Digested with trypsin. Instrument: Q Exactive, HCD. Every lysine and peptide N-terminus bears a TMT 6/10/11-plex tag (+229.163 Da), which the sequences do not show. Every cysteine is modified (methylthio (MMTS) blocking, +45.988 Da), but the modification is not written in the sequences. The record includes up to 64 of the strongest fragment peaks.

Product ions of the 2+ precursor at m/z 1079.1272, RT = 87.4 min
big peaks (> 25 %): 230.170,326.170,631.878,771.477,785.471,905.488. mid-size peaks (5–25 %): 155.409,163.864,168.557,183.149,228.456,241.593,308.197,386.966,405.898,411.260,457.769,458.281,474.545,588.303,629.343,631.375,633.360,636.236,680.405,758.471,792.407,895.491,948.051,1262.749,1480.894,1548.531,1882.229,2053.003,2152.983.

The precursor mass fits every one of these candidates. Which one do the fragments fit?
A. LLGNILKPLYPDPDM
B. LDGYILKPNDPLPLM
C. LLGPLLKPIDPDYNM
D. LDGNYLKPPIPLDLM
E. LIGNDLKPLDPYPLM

D, LDGNYLKPPIPLDLM.

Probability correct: 0.99
Fragment ions: cleaved tag at 230.170; PPI internal at 308.197; PLD internal at 326.170; b2 at 458.281; y5 at 588.303; b4 at 629.343; b7^2+ at 631.878; PPIPLD internal at 633.360; b8^2+ at 680.405; b10^2+ at 785.471; b5 at 792.407; y8 at 895.491; b6 at 905.488; b13^2+ at 948.051; b7 at 1262.749